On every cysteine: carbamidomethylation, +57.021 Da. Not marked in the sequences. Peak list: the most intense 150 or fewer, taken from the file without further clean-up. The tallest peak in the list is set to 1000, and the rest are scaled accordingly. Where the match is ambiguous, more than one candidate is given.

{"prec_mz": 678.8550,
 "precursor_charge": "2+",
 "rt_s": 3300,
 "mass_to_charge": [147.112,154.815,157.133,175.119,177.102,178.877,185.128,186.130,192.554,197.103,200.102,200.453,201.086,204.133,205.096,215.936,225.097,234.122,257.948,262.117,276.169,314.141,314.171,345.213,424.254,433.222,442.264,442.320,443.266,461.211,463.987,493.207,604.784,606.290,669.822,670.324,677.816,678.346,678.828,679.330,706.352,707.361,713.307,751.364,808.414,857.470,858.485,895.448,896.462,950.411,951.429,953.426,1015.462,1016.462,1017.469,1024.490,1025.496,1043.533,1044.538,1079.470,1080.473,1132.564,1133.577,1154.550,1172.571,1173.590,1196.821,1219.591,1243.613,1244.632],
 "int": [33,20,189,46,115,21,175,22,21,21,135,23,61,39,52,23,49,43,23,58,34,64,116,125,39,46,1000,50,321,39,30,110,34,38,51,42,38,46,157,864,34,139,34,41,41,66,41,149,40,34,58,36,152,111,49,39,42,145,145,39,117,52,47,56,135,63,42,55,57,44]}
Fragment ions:
- 442.264: y4
- 443.266: y4+i
- 157.133: a2
- 185.128: b2
- 1044.538: y10+i
- 1043.533: y10
- 1172.571: y11
- 345.213: y3
- 314.171: b3
- 857.470: y8
- 201.086: internal AE
- 1243.613: y12
- 424.254: y4-18
- 147.112: y1
- 186.130: b2+i
Sequence: IAEGESNTLPPTK (confidence 99%)
Calculated mass: 1355.6933 Da
Precursor error: +1.6 ppm
Share of listed intensity explained: 40%
Bond coverage: 7 of 12
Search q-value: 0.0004
Source protein: 2Fe-2S ferredoxin-type domain-containing protein (Bd1190, Q6MNQ1)
Position in protein: 48-60
Measured neutral mass: 1355.695 Da
Order taken from the database: G4-E5, S6-L9, P11-T12
Apparently also in the isolation window: GFEESTSSGVTTR (2+), giving y1 175.119, b2 205.096, y7 707.361, y8 808.414, y9 895.448, y10 1024.490

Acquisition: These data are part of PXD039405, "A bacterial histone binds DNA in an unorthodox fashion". Recorded for this sample: organism: Bdellovibrio bacteriovorus; material: cells; extract: whole cell extract; method: Q Exactive, HCD, 120 min gradient. Enzymatic digestion was performed using trypsin. Which fragmentation method? HCD.